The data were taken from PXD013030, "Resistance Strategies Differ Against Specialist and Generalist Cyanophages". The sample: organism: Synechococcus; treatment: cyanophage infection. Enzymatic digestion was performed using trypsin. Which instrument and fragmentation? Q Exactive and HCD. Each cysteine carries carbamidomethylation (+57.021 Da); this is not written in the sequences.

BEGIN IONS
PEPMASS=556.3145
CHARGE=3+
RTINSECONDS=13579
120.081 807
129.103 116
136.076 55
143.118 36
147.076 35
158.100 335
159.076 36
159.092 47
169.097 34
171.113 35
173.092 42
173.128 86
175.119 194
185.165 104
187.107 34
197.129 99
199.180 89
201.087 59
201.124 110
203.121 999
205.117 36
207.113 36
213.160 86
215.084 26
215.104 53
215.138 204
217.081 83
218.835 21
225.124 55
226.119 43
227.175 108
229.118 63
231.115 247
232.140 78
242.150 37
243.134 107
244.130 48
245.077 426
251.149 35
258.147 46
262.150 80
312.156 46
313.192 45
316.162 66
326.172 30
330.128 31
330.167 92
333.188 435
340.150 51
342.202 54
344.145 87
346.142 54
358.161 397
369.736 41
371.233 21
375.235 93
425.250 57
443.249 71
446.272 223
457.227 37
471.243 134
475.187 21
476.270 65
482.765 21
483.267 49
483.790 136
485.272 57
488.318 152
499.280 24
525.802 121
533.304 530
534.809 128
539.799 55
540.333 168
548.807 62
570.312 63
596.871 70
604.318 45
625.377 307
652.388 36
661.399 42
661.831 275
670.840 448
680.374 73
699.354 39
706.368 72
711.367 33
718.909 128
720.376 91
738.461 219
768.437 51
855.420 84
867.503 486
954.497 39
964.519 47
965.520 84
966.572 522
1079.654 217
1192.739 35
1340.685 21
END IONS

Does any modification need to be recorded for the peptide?
Nope.

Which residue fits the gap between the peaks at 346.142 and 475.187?
The residue mass of glutamate (E) is 129.043, which matches the gap of 129.045.

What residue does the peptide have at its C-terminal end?
Arginine, R.

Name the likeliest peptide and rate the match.
MVDELLVELHLLSR
Estimated confidence: 99%

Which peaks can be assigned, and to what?
175.119: y1, 203.121: a2, 231.115: b2, 262.150: y2, 313.192: y5 2+, 340.150: internal DEL-H2O, 342.202: internal LVE, 344.145: internal VDE, 346.142: b3, 358.161: internal DEL, 369.736: y6 2+, 375.235: y3, 425.250: y7-H2O 2+, 457.227: internal VDEL, 471.243: internal DELL, 475.187: b4, 483.790: y8 2+, 488.318: y4, 540.333: y9 2+, 596.871: y10 2+, 625.377: y5, 652.388: y11-H2O 2+, 661.399: y11 2+, 718.909: y12 2+, 738.461: y6, 768.437: y13 2+, 867.503: y7, 966.572: y8, 1079.654: y9, 1192.739: y10

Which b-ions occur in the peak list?
b2, b3 and b4.

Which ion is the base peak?
Ion a2 is the peak at m/z 203.121: the first 2 residues (MV), charge 1+, minus CO.

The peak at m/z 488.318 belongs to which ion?
Ion: y4. m/z: 488.318. Corresponds to the last 4 residues (LLSR), charge 1+.

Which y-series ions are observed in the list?
y1, y2, y3, y4, y5, y6, y7, y8, y9, y10, y11, y12 and y13.